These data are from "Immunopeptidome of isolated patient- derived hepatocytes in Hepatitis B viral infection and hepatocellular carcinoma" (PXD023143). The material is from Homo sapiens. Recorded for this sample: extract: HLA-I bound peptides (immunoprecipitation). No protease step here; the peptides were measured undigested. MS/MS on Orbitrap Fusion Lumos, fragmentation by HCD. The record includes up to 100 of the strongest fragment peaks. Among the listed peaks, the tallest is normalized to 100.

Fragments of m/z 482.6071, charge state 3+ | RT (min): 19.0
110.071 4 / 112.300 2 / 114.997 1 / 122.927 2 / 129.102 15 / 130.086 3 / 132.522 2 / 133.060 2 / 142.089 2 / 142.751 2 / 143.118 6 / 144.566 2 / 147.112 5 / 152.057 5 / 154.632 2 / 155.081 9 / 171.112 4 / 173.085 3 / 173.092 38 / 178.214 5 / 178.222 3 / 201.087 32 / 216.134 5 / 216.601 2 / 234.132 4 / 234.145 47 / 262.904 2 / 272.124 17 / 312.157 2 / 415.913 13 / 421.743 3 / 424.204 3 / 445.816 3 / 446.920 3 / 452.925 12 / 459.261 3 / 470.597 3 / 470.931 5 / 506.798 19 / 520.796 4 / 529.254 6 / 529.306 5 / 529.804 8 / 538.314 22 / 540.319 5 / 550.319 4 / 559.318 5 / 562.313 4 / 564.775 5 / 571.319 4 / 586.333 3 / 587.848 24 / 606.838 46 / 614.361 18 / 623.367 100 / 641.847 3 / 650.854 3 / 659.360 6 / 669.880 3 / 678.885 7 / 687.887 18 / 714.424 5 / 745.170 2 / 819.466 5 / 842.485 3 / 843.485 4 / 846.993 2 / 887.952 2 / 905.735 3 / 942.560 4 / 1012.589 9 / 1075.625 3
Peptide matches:
- AEAVQKSRKVDSK, probability 0.99
Precursor error: -0.2 ppm
Cleavages seen: 7 of 12
Protein: Carbamoyl-phosphate synthase [ammonia], mitochondrial (CPS1, P31327)
Residues: 1474-1486
Neutral mass: 1444.799 Da
Peak identities: 623.37 y11++ | 234.15 y2+ | 606.84 b11++ | 173.09 a2+ | 201.09 b2+ | 587.85 y10++ | 538.31 y9++ | 687.89 y12++ | 614.36 y11-H2O++ | 272.12 b3+ | 129.10 y1-H2O+ | 415.91 y11+++ | 529.80 y9-NH3++ | 678.89 y12-H2O++ | 143.12 int AV-CO | 819.47 y7+ | 147.11 y1+ | 216.13 y2-H2O+ | 540.32 b10-H2O++ | 714.42 y6-H2O+ | 529.31 y9-H2O++ | 171.11 int AV | 130.09 y1-NH3+ | 1075.63 y9+